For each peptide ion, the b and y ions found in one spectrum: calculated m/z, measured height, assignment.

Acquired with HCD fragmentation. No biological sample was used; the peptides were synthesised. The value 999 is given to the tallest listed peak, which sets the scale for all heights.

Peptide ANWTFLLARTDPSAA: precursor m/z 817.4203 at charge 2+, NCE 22
161.092 71 y2
186.087 87 b2
248.124 41 y3
345.177 999 y4
372.167 163 b3
460.204 150 y5
473.214 233 b4
561.251 130 y6
620.283 107 b5
645.336 96 b11 2+
693.862 83 b12 2+
717.353 450 y7
724.880 240 y13 2+
733.367 224 b6
737.378 247 b13 2+
772.896 420 b14 2+
781.902 44 y14 2+
788.390 937 y8
846.451 198 b7
901.474 719 y9
917.488 156 b8
1014.558 514 y10
1073.589 247 b9
1161.626 463 y11
1174.637 183 b10
1262.674 280 y12
1289.664 732 b11
1448.753 43 y13

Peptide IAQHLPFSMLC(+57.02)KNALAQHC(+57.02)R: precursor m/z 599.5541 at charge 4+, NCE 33
175.119 442 y1
185.128 318 b2
236.608 144 y3 2+
313.187 141 b3
335.150 391 y2
336.156 174 y5 2+
419.869 147 y10 3+
447.745 105 b8 2+
450.246 608 b4
457.564 77 y11 3+
472.209 923 y3
476.249 82 b12 3+
485.238 258 y8 2+
513.266 97 b9 2+
549.285 622 y9 2+
563.330 939 b5
569.807 84 b10 2+
611.629 519 y15 3+
629.301 897 y10 2+
649.323 185 y16 3+
671.304 991 y5
685.843 630 y11 2+
695.010 317 y17 3+
751.363 284 y12 2+
761.375 229 y19 3+
770.892 151 b13 2+
784.388 438 y6
794.879 473 y13 2+
806.410 312 b14 2+
855.425 326 y7
868.413 302 y14 2+
894.483 273 b8
916.939 999 y15 2+
969.468 441 y8
973.482 135 y16 2+
1025.524 140 b9

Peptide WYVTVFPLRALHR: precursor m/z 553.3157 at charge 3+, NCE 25
175.119 40 y1
350.150 163 b2
431.772 40 y7 2+
449.218 33 b3
505.306 104 y8 2+
554.841 102 y9 2+
605.364 472 y10 2+
617.343 8 b10 2+
654.899 999 y11 2+
736.430 326 y12 2+